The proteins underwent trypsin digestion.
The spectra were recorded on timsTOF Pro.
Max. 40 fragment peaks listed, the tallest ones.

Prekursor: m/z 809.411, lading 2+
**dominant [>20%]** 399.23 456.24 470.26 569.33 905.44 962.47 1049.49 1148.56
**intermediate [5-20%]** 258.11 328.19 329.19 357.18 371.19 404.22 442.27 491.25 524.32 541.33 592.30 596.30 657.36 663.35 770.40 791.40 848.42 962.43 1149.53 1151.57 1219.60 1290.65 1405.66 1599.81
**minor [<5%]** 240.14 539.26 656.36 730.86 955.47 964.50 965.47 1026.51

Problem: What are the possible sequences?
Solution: VIDAAVSGGGQATSTQR 0.99

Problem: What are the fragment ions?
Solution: b3 = 328.19, internal DAAV = 357.18, b4 = 399.23, y3 = 404.22, b5 = 470.26, y4 = 491.25, a6 = 541.33, b6 = 569.33, y5 = 592.30, b7 = 656.36, y6 = 663.35, b9 = 770.40, y7 = 791.40, y8 = 848.42, y9 = 905.44, b11 = 955.47, y10 = 962.47, b12 = 1026.51, y11 = 1049.49, y12 = 1148.56, y13 = 1219.60, y14 = 1290.65, y15 = 1405.66

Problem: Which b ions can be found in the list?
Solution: b3, b4, b5, b6, b7, b9, b11 and b12.